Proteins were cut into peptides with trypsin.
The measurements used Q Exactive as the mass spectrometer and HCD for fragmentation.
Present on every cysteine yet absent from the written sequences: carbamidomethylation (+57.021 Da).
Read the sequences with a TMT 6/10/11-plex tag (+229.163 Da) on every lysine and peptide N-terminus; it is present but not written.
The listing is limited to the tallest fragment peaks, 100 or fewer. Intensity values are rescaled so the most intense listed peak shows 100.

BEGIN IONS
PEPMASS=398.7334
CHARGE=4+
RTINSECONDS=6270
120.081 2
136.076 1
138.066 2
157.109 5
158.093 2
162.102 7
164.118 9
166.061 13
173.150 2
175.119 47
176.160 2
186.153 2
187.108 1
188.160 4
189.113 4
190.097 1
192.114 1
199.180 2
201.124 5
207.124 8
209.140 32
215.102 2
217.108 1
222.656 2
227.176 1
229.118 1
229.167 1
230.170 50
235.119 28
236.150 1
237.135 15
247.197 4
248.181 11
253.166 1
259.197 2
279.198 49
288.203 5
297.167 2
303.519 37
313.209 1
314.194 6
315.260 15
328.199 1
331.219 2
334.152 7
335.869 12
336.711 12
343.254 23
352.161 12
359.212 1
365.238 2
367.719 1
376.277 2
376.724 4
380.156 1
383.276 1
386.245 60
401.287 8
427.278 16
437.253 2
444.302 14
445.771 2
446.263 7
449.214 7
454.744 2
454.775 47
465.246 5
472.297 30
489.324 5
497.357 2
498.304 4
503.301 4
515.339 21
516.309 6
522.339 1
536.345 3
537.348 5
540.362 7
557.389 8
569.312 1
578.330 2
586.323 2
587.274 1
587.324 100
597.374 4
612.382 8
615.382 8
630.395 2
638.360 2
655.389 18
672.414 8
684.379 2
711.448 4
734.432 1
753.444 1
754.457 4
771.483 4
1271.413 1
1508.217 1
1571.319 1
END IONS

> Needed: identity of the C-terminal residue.
Residue: arginine (R).

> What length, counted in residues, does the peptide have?
Residues: 11.

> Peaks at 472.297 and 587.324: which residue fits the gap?
A gap of 115.027 fits aspartate (D), residue mass 115.027.

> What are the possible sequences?
LEDPHVDIIRR
Est. probability: 99%

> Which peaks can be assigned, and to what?
y1+ +R: 175.12
y2+ +R: 331.22
y3+ +I: 444.30
y3++: 222.66
y4+ +I: 557.39
y4++: 279.20
y5+ +D: 672.41
y5++: 336.71
y6+ +V: 771.48
y6++: 386.25
y7++ +H: 454.78
y7+++: 303.52
y8++ +P: 503.30
y8+++: 335.87
b1+ +L: 343.25
b2+ +E: 472.30
b3+ +D: 587.32
b4+ +P: 684.38
y1-H2O+: 157.11
y1-NH3+: 158.09
y2-H2O+: 313.21
y2-NH3+: 314.19
y3-NH3+: 427.28
y4-NH3+: 540.36
y5-NH3+: 655.39
y5-NH3++: 328.20
y6-NH3+: 754.46
y7-H2O++: 445.77
y7-NH3++: 446.26
b3-H2O+: 569.31
a1+: 315.26
int. VD-CO: 187.11
int. II-CO: 199.18
int. DI-CO: 201.12
int. PH-CO: 207.12
int. HV-CO: 209.14
int. VD: 215.10
int. II: 227.18
int. DI: 229.12
int. PH: 235.12
int. HV: 237.14
int. HVD: 352.16
int. IIR: 383.28
int. DPHV: 449.21
int. HVDI: 465.25
int. DIIR: 498.30
tag ion: 230.17

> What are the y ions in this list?
y1, y2, y3, y4, y5, y6, y7 and y8.

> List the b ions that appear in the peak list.
b1, b2, b3 and b4.

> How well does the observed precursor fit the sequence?
The mass error is 0.0 ppm, as the calculated m/z is 398.7334.

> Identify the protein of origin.
Transmembrane protein 43 (TMEM43, Q9BTV4), residues 211 to 221.